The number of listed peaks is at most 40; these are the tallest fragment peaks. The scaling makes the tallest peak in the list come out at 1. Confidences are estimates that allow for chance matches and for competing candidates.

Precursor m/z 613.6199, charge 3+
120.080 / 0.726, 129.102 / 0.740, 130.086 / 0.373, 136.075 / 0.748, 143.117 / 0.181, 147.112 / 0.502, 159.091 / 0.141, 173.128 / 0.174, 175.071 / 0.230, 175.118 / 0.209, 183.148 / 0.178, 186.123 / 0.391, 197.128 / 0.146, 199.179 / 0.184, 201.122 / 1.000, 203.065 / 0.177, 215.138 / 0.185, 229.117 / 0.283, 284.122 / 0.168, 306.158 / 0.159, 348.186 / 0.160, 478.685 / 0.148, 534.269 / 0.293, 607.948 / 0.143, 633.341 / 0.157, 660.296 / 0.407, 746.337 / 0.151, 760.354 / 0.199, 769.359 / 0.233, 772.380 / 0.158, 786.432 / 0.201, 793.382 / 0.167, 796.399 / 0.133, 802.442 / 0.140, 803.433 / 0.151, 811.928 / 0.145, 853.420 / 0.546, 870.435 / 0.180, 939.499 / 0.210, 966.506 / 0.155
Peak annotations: y1 +K (147.11), y4 +GGS (348.19), y8 (786.43), y14++ (769.36), b2 +DS (203.07), y1-H2O (129.10), y1-NH3 (130.09), y12-H2O++ (660.30), y14-H2O++ (760.35), b3-H2O (284.12), a2 (175.07), precursor-NH3+++ (607.95), Imm-W (159.09)
Possible identities:
#1 DSVSITWEPPLLDGGSK, carrying a potassium ion in place of a proton (+37.956 Da) at an undetermined site	0.40
#2 something else	0.60
Observed mass: 1837.838 Da

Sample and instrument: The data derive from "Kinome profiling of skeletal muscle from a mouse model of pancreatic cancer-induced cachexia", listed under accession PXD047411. Derived from Mus musculus. The study examines how pancreatic cancer-induced cachexia changes the active kinome of skeletal muscle. Mice received orthotopic pancreatic cancer cells or a sham surgery. Quadriceps muscle was collected when tumour-bearing mice showed cachexia and was profiled by kinase inhibitor bead enrichment and LC-MS/MS. Conditions of this sample: strain: C57BL/6J; material: quadriceps muscle; extract: multiplexed kinase inhibitor bead enrichment. The protein sample was treated with trypsin for digestion. Run on Q Exactive HF, fragmented with HCD.